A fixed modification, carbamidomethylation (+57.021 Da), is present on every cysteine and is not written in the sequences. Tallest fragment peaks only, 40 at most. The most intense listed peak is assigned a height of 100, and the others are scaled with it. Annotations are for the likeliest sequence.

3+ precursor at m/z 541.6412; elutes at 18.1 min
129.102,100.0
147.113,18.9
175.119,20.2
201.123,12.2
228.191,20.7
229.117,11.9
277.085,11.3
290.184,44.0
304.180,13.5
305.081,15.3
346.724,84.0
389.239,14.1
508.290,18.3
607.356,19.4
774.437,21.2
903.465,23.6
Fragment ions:
147.113,y1
389.239,y3
774.437,y7
903.465,y8
508.290,b4
607.356,b5
304.180,b5++
129.102,y1-H2O
Ranked matches:
  HKIEVIEGEAKLEK (90%)
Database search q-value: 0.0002
Measured neutral mass: 1621.902 Da
Residues whose order the peaks leave open: H1-E4, G8-K11, L12-E13

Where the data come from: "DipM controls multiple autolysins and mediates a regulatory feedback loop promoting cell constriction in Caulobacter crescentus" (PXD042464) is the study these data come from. Sample origin: Caulobacter vibrioides. Conditions of this sample: strain: NA1000 derivative; material: cells; extract: anti-FLAG co-immunoprecipitation after formaldehyde crosslinking. Protease used: trypsin. Setup: Q Exactive Plus, HCD.